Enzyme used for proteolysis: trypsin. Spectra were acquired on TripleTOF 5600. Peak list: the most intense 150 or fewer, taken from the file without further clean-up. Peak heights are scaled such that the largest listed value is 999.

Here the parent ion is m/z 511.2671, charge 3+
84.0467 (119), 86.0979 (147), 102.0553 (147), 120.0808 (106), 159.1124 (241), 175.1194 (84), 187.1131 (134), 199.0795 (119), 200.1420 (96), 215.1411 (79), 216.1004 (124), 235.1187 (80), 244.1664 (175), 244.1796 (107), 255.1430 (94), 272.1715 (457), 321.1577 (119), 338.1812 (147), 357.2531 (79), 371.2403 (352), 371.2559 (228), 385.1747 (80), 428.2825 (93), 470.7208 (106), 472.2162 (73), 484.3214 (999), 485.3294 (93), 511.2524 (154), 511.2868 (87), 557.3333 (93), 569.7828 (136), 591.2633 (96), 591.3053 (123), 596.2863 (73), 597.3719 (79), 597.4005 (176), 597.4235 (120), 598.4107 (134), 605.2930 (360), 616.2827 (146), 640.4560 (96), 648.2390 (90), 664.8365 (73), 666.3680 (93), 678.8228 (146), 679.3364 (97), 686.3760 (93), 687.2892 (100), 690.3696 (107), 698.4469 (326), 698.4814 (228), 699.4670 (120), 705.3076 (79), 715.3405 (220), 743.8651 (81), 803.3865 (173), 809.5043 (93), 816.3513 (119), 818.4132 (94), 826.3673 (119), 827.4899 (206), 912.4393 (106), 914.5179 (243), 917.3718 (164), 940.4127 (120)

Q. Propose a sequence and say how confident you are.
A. SVESSQSETLIVPR 0.99

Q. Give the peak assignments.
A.
484.3214,y4
272.1715,y2
371.2403,y3
698.4469,y6
914.5179,y8
159.1124,a2
827.4899,y7
597.4005,y5
917.3718,b9-H2O
86.0979,L/I immonium
102.0553,E immonium
816.3513,b8-H2O
687.2892,b7-H2O
255.1430,y2-NH3
485.3294,y4 isotope
175.1194,y1
385.1747,b4-H2O
705.3076,b7
664.8365,y12-NH3^2+

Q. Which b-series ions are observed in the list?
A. b7.

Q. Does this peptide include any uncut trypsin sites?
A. No.

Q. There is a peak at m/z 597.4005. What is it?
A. The ion at m/z 597.4005 is y5, corresponding to the last 5 residues (LIVPR), charge 1+.